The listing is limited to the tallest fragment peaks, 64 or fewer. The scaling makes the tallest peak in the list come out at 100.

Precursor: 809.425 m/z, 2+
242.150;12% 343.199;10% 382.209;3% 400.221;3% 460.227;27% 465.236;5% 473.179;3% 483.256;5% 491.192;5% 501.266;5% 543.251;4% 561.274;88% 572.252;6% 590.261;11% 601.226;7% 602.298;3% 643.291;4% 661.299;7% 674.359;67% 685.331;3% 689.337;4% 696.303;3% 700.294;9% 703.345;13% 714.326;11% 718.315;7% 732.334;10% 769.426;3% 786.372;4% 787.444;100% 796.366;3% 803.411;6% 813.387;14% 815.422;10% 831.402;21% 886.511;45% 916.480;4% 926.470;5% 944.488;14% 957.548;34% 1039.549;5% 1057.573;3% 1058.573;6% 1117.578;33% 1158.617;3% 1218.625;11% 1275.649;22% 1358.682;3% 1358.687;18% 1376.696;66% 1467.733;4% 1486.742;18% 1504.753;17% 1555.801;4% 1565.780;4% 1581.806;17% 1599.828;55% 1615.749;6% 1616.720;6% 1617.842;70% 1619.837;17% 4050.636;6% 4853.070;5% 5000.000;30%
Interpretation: IQTGTC[Carbamidomethyl]AVLITGNNR, probability 0.99
Modifications: carbamidomethylation on C6; Elemental formula: C66H116N22O23S; Calculated monoisotopic mass: 1616.8304 Da; Intensity explained: 72%; Backbone bonds with an ion: 11 of 14; Residues the ladder does not order: G12-R15
Matched peaks: b2 = 242.150, b3 = 343.199, b4-H2O = 382.209, b4 = 400.221, y4 = 460.227, b5-H2O = 483.256, b5 = 501.266, y5 = 561.274, b6-H2O = 643.291, b6 = 661.299, y6 = 674.359, b7-H2O = 714.326, b7 = 732.334, y7-H2O = 769.426, y7 = 787.444, a8 = 803.411, b8-H2O = 813.387, b8 = 831.402, y8 = 886.511, b9-H2O = 926.470, b9 = 944.488, y9 = 957.548, b10 = 1057.573, y10 = 1117.578, b11 = 1158.617, y11 = 1218.625, y12 = 1275.649, y13-H2O = 1358.682, y13 = 1376.696, y14-H2O = 1486.742, y14 = 1504.753, precursor = 1617.842

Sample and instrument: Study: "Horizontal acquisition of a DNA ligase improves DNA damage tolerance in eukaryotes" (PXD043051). Sample organism: Adineta vaga. For digestion, trypsin was used. The data come from timsTOF Pro.